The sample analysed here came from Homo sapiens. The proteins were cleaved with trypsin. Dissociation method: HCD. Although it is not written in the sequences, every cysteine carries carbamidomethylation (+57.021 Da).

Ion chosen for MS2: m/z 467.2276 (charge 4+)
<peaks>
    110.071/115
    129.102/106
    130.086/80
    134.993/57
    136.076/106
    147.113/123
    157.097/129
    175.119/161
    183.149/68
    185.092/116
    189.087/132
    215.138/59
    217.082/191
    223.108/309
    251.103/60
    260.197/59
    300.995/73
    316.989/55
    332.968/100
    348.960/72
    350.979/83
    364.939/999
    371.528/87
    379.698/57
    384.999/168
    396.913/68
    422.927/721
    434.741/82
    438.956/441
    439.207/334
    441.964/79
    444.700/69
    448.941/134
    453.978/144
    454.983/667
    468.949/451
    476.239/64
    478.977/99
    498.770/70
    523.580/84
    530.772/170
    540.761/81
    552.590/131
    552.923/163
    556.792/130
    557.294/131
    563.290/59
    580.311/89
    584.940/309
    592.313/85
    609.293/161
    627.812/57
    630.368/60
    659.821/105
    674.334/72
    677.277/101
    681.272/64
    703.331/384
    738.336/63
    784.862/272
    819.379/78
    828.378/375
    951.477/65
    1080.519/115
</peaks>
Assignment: LPSYSTHELCERFAR
Confidence: 99%
Modified residues: only the fixed ones; Formula: C81H124N24O25S; Theoretical neutral mass: 1864.8890 Da; Source protein: Ubiquitin carboxyl-terminal hydrolase 25 (USP25, Q9UHP3); Protein positions: 1028-1042; Observed mass: 1864.881 Da; Order not fixed by the main ion series: L9-A14
Ions assigned: imm. H at 110.071, imm. Y at 136.076, y1 at 175.119, a2 at 183.149, y14++++ at 438.956, y14++++ isotope at 439.207, y7++ at 476.239, y12+++ at 523.580, y8++ at 540.761, y13+++ at 552.590, y13+++ isotope at 552.923, y14+++ at 584.940, y9++ at 609.293, y10++ at 659.821, y11++ at 703.331, y12++ at 784.862, y13-H2O++ at 819.379, y13++ at 828.378, y7 at 951.477, y8 at 1080.519